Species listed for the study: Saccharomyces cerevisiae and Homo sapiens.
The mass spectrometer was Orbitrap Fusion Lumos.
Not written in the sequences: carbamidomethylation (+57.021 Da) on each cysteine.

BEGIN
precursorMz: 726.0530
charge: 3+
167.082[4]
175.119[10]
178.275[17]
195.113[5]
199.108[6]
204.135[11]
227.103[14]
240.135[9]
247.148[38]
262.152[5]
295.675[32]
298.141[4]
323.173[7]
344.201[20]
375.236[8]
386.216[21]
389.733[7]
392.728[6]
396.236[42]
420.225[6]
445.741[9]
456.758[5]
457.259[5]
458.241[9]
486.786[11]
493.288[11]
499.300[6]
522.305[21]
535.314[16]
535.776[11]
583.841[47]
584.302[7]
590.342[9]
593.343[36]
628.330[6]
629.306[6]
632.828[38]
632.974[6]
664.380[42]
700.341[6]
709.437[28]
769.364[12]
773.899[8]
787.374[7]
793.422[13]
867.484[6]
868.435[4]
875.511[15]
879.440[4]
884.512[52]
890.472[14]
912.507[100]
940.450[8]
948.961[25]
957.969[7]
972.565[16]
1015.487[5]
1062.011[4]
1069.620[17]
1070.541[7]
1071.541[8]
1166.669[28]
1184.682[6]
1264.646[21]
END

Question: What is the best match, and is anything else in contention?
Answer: RAPAPPPPQPPPPS(ph)PLIPNR
Reliability: 99%

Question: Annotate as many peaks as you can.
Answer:
m/z 175.119: y1
m/z 386.216: y3
m/z 499.300: y4
m/z 709.437: y6
m/z 1070.541: y9
m/z 535.776: y9++
m/z 584.302: y10++
m/z 1264.646: y11
m/z 632.828: y11++
m/z 396.236: b4
m/z 493.288: b5
m/z 247.148: b5++
m/z 590.342: b6
m/z 295.675: b6++
m/z 344.201: b7++
m/z 392.728: b8++
m/z 912.507: b9
m/z 456.758: b9++
m/z 389.733: y7-H3PO4++
m/z 875.511: y8-H3PO4
m/z 972.565: y9-H3PO4
m/z 486.786: y9-H3PO4++
m/z 1069.620: y10-H3PO4
m/z 535.314: y10-H3PO4++
m/z 1166.669: y11-H3PO4
m/z 583.841: y11-H3PO4++
m/z 884.512: a9
m/z 195.113: PP internal
m/z 240.135: APA internal
m/z 323.173: PPQ internal
m/z 420.225: PPPQ internal
m/z 457.259: b9++ 13C
m/z 1071.541: y9 13C

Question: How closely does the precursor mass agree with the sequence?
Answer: The calculated value is m/z 726.0524, and the resulting error is +0.8 ppm.

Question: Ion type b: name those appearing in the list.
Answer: b4, b5, b6, b7, b8 and b9.

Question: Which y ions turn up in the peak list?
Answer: y1, y3, y4, y6, y9, y10 and y11.

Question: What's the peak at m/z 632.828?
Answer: The ion at m/z 632.828 is y11++, corresponding to the last 11 residues (PPPPSPLIPNR), charge 2+.